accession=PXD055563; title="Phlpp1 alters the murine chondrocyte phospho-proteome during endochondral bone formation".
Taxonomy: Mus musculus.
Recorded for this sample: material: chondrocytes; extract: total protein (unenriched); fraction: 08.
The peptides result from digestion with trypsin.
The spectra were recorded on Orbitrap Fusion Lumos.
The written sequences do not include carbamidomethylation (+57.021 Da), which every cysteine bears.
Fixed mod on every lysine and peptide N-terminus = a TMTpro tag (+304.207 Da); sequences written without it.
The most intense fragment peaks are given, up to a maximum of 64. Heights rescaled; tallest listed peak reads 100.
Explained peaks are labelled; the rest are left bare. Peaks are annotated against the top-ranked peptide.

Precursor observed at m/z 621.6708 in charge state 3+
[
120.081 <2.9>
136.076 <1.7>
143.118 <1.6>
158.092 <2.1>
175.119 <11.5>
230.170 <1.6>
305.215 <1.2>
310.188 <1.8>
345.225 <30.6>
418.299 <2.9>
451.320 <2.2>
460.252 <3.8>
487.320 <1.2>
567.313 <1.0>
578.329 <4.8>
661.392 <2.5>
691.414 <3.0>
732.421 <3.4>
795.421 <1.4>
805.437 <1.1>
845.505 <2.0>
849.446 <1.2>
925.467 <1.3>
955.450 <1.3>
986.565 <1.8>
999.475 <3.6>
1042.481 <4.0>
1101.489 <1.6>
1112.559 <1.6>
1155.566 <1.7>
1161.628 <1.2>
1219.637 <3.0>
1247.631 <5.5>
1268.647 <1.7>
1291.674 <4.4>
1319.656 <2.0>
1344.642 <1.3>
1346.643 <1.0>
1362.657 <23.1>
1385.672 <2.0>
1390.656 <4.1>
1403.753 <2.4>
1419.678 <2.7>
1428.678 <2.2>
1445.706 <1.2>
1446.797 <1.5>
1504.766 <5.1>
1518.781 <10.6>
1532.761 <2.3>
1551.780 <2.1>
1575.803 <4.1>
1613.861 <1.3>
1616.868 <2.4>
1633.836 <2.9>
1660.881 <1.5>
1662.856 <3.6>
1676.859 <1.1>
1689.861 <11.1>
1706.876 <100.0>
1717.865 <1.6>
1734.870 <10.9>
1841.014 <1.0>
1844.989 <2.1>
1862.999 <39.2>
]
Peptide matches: unknown
Precursor neutral mass: 1861.991 Da